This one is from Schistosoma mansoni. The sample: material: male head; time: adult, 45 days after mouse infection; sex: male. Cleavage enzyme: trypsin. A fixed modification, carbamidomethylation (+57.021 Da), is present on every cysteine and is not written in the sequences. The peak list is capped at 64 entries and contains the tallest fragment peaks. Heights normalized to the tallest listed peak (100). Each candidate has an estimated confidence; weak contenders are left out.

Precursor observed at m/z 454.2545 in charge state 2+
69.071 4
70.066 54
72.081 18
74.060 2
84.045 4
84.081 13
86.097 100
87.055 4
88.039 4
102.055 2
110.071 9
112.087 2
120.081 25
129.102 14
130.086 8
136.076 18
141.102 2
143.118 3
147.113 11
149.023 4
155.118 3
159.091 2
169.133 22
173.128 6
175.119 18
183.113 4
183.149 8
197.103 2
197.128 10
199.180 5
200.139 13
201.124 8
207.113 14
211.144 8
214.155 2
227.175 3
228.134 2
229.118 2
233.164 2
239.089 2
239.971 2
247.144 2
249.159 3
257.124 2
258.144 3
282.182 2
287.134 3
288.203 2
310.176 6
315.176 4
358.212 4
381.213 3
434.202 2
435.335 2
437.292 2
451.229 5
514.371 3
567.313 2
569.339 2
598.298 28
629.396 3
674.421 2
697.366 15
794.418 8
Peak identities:
70.066 → imm P
72.081 → imm V
84.045 → imm E-H2O
86.097 → imm L/I
102.055 → imm E
112.087 → imm R-NH3
120.081 → imm F
169.133 → int PV-CO
175.119 → y(1)
183.149 → a(2)
197.128 → int PV
211.144 → b(2)
247.144 → int VF
287.134 → y(2)-NH3
434.202 → y(3)-NH3
451.229 → y(3)
598.298 → y(4)
697.366 → y(5)
794.418 → y(6)
ID: LPVFFER
Conf.: very strong, 99%
Other contenders: none
Error: -2.1 ppm
Explained intensity: 61%
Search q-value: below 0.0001
From protein: Putative mitochondrial carrier (G4VHS7)
Protein positions: 163-169
Observed mass: 906.494 Da
Residues whose order the peaks leave open: F5-E6